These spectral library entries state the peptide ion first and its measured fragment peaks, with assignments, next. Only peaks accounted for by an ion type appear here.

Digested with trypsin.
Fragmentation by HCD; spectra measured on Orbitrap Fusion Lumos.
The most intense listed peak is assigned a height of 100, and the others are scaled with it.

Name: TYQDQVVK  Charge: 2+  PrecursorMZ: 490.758
101.071 | 3 Imm-Q; 129.103 | 8 y1-H2O; 130.087 | 6 y1-NH3; 136.077 | 18 Imm-Y; 147.114 | 11 y1; 237.125 | 100 a2; 244.094 | 7 int(QD); 246.183 | 10 y2
247.110 | 7 b2-H2O; 265.120 | 7 b2; 292.130 | 3 int(YQ); 343.165 | 6 int(DQV); 345.253 | 5 y3; 349.696 | 3 y6-H2O²⁺; 372.154 | 11 int(QDQ); 431.727 | 2 y7-NH3²⁺
440.237 | 2 y7²⁺; 442.234 | 2 int(DQVV); 456.284 | 4 y4-NH3; 471.224 | 10 int(QDQV); 473.311 | 8 y4; 588.342 | 18 y5; 698.391 | 9 y6-H2O; 699.374 | 21 y6-NH3
716.399 | 48 y6; 879.464 | 8 y7
Confidence: very high

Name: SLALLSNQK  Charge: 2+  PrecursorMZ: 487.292
129.103 | 29 y1-H2O; 130.088 | 9 y1-NH3; 147.114 | 21 y1; 173.130 | 100 a2; 201.125 | 66 b2; 244.166 | 5 a3; 258.147 | 10 y2-NH3; 272.163 | 33 b3
275.173 | 6 y2; 372.188 | 7 y3-NH3; 389.215 | 13 y3; 459.223 | 6 y4-NH3; 476.250 | 37 y4; 589.335 | 42 y5; 702.424 | 27 y6; 756.430 | 5 y7-NH3
773.458 | 54 y7
Confidence: very high

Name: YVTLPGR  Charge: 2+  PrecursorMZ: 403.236
136.077 | 89 Imm-Y; 155.083 | 2 int(PG); 158.094 | 4 y1-NH3; 173.130 | 1 int(VT-CO); 175.121 | 30 y1; 183.114 | 1 int(VT-H2O); 187.146 | 6 int(TL-CO); 197.130 | 1 int(TL-H2O)
201.125 | 6 int(VT); 211.146 | 1 int(LP); 215.116 | 4 y2-NH3; 215.141 | 2 int(TL); 232.142 | 2 y2; 235.146 | 60 a2; 263.141 | 9 b2; 311.185 | 1 y3-H2O
312.169 | 34 y3-NH3; 329.196 | 35 y3; 346.178 | 4 b3-H2O; 364.189 | 2 b3; 425.255 | 1 y4-NH3; 442.281 | 13 y4; 525.319 | 2 y5-H2O; 526.305 | 1 y5-NH3
543.330 | 100 y5; 624.391 | 3 y6-H2O; 642.401 | 13 y6
Confidence: very high